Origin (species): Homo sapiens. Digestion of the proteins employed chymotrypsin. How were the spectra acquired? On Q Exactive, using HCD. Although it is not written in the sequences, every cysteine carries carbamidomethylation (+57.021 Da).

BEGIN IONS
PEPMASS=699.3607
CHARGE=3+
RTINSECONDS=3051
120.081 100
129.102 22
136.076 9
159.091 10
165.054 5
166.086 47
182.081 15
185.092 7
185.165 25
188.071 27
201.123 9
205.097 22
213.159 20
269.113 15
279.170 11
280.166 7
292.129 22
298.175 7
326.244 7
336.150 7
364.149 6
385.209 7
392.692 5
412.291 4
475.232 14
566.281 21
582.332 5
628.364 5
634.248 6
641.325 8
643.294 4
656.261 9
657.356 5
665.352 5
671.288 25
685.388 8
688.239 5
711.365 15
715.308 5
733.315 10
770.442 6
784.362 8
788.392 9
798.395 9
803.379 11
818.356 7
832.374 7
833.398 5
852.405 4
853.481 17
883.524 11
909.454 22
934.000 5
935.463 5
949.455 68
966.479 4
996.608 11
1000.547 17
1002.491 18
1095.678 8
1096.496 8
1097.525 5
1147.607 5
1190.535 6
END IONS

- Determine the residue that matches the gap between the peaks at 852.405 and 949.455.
  The distance between the peaks is 97.050, which fits the residue mass of proline (P), 97.053.

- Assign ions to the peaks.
  120.08 [imm(F)], 166.09 [y_1], 185.17 [a_2], 213.16 [b_2], 279.17 [y_2], 412.29 [b_4], 475.23 [y_8^2], 628.36 [b_6], 671.29 [internal PGRCAE], 685.39 [b_7], 852.41 [y_7], 853.48 [b_9], 909.45 [b_17^2], 949.46 [y_8], 1000.55 [b_10], 1147.61 [b_11]

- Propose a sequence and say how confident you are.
  VIKASEGPAFFPGRCAEIF (0.99)